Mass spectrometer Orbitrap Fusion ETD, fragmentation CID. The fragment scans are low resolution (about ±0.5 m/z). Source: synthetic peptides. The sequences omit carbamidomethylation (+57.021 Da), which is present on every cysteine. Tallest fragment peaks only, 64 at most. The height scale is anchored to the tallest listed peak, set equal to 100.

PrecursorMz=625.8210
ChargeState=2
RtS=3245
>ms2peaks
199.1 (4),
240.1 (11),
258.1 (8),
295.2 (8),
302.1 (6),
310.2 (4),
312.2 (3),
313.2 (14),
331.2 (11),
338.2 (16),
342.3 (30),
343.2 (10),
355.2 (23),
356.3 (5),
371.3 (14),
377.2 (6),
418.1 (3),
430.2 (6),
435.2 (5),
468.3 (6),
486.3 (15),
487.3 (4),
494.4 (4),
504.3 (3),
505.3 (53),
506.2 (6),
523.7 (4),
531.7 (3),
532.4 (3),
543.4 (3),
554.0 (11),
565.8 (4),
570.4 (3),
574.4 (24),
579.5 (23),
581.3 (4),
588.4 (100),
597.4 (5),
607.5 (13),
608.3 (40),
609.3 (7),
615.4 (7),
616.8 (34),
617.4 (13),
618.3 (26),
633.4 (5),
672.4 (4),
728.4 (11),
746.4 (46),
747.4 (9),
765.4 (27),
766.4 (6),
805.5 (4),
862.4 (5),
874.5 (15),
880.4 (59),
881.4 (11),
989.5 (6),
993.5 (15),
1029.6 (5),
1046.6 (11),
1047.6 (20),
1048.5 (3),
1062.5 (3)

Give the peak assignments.
377.2 y4; 505.3 y5; 618.3 y6; 765.4 y7; 880.4 y8; 993.5 y9; 554.0 y10²⁺; 597.4 y11²⁺; 258.1 b3; 371.3 b4; 486.3 b5; 633.4 b6; 746.4 b7; 874.5 b8; 989.5 b9; 1046.6 b10; 862.4 y8-H2O; 240.1 b3-H2O; 468.3 b5-H2O; 615.4 b6-H2O; 728.4 b7-H2O; 1029.6 b10-NH3; 588.4 b11²⁺ or y11-H2O²⁺; 616.8 parent-H2O²⁺; 487.3 b5 iso1; 506.2 y5 iso1; 747.4 b7 iso1; 766.4 y7 iso1; 881.4 y8 iso1

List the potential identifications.
1. GSLLDFLKDGEG (firm, 99%)

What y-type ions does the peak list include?
y4, y5, y6, y7, y8, y9, y10 and y11.

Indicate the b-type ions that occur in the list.
b3, b4, b5, b6, b7, b8, b9 and b10.

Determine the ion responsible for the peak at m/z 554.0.
What appears at m/z 554.0 is y10²⁺, namely the last 10 residues (LLDFLKDGEG), charge 2+.